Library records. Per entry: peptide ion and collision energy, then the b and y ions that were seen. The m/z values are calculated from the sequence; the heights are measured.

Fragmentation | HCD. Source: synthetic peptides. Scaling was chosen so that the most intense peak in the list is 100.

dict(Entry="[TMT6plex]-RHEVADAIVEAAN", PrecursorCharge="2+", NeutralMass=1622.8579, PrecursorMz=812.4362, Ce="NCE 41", mzs=[1349.737,1121.626,1008.542,937.505,822.478,710.891,675.372,652.373,610.851,561.317,523.330,504.775,469.256,386.271,204.098,133.061], intensities=[1,6,13,19,1,2,12,3,11,35,1,68,100,5,5,11], annotation=["b10","b8","b7","b6","b5","b11^2","b10^2","b3","b9^2","b8^2","b2","b7^2","b6^2","b1","y2","y1"])

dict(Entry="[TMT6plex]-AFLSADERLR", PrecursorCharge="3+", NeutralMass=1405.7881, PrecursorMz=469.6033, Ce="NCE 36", mzs=[963.498,846.443,834.456,759.411,719.429,688.374,648.392,616.845,573.347,561.360,560.303,553.801,480.267,448.276,444.304,423.725,344.690,301.207,288.203,287.177,222.656,175.119], intensities=[1,2,26,1,3,1,10,2,3,15,4,5,3,32,1,2,2,16,7,100,13,17], annotation=["b7","y7","b6","y6","b5","y5","b4","b9^2","y4","b3","b8^2","y9^2","y8^2","b2","y3","y7^2","y5^2","b1","y2","y4^2","y3^2","y1"])

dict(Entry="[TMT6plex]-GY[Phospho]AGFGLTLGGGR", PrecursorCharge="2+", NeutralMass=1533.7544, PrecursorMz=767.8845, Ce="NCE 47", mzs=[1005.548,975.454,934.510,877.489,862.370,805.348,730.421,673.399,658.280,601.258,560.315,530.221,459.267,346.183,289.162,287.192,232.140,175.119], intensities=[9,13,14,8,87,42,21,12,93,39,31,67,45,69,27,100,25,92], annotation=["y11","b7","y10","y9","b6","b5","y8","y7","b4","b3","y6","b2","y5","y4","y3","b1","y2","y1"])

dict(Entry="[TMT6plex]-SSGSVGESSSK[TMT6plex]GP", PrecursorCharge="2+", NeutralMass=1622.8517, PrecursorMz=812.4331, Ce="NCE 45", mzs=[1094.516,1007.484,977.510,920.452,833.420,791.446,704.378,647.356,617.382,548.288,530.350,461.256,404.234,317.202], intensities=[23,17,34,45,49,22,49,43,25,100,30,43,41,60], annotation=["b10","b9","y8","b8","b7","y6","b6","b5","y4","b4","y3","b3","b2","b1"])

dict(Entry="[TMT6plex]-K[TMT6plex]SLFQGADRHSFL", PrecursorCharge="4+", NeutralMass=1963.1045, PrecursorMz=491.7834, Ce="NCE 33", mzs=[902.448,845.426,774.389,731.433,659.362,653.382,611.677,595.869,562.654,560.350,533.644,531.839,487.957,467.810,423.217,394.276,337.734,330.185,294.218,279.170,132.102], intensities=[10,4,7,10,2,19,30,3,100,23,59,19,42,55,1,58,6,2,7,16,19], annotation=["y8","y7","y6","b9^2","y5","b8^2","b12^3","b7^2","b11^3","b6^2","b10^3","b5^2","b9^3","b4^2","y7^2","b3^2","b2^2","y5^2","b1^2","y2","y1"])

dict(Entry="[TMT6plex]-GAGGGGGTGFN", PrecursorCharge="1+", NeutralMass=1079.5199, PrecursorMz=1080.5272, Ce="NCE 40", mzs=[948.474,801.405,744.384,643.336,586.315,529.293,472.272,415.250,358.229,287.192,280.129,133.061], intensities=[7,24,32,45,53,45,54,63,69,100,6,13], annotation=["b10","b9","b8","b7","b6","b5","b4","b3","b2","b1","y2","y1"])

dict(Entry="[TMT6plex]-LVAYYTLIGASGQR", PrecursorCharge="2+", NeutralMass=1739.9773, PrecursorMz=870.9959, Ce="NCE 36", mzs=[1398.738,1299.669,1228.632,1223.724,1166.702,1065.569,1053.618,940.534,902.505,839.486,801.458,688.374,676.423,575.290,513.360,447.231,442.323,360.199,343.254,303.178,175.119], intensities=[9,13,10,2,4,12,7,12,11,11,6,7,22,15,44,5,59,6,100,2,23], annotation=["y13","y12","y11","b9","b8","y10","b7","b6","y9","b5","y8","y7","b4","y6","b3","y4","b2","y3","b1","y2","y1"])